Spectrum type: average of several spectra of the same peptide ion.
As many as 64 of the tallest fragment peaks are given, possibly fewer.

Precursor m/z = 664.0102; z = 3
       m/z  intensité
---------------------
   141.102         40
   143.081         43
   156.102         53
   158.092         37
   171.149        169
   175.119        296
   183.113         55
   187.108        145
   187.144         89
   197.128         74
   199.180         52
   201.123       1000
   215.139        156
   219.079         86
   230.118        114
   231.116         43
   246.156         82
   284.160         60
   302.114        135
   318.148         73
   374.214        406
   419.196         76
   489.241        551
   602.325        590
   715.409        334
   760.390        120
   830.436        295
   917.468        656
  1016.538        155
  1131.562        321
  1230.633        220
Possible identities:
#1 DILTSMVVDVSDLLDQAR - 0.99
Mods: none | Chemical formula: C84H144N22O31S | Theoretical neutral mass: 1989.0089 Da | Matched intensity: 89% | Protein: Adenylosuccinate synthetase (purA, P0A7D4) | Location: 196-213 | Species: Escherichia coli
Ion assignments: a(2) 201.123; y(8) 917.468; y(5) 602.325; y(4) 489.241; y(3) 374.214; y(6) 715.409; y(10) 1131.562; y(1) 175.119; y(7) 830.436; y(11) 1230.633; int(LT) 215.139; y(9) 1016.538; int(VS) 187.108; b(7) 760.390; int(LT-CO) 187.144; int(SM) 219.079; y(2) 246.156; int(TSMV) 419.196; int(LT-H2O) 197.128; int(SMV) 318.148; int(MV) 231.116; y(1)-NH3 158.092

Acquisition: The sample comes from Escherichia coli. The fragmentation method was HCD.